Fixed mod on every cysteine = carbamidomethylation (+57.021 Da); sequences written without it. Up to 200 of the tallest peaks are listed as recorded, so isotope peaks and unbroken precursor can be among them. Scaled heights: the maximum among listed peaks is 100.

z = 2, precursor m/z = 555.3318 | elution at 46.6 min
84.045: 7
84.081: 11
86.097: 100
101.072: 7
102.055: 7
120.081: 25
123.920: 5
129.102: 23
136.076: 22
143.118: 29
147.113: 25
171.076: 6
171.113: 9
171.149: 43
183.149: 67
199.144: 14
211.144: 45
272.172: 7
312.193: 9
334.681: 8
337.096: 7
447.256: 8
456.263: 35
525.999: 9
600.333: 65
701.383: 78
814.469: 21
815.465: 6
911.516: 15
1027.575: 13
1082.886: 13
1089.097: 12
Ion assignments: 147.113 -> y1 +K | 600.333 -> y5 | 701.383 -> y6 +T | 814.469 -> y7 +L | 911.516 -> y8 +P | 456.263 -> y8²⁺ | 199.144 -> b2 +VV | 129.102 -> y1-H2O | 447.256 -> y8-H2O²⁺ | 171.149 -> a2 | 183.149 -> PL-CO internal | 211.144 -> PL internal | 312.193 -> PLT internal | 84.045 -> Q-NH3 immonium | 84.081 -> K-NH3 immonium | 86.097 -> L/I immonium | 101.072 -> Q immonium | 815.465 -> y7 isotope
Possible peptides: {"VVPLTPDQLK": "99%"}
Formula: C51H88N12O15 | Monoisotopic mass: 1108.6492 Da | Precursor error: -0.1 ppm | Explained intensity: 77% | Organism: Paramecium tetraurelia

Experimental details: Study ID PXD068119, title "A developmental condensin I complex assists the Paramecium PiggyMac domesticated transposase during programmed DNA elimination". Species sampled: Paramecium tetraurelia. Proteins were cut into peptides with trypsin. Instrument: timsTOF Pro 2.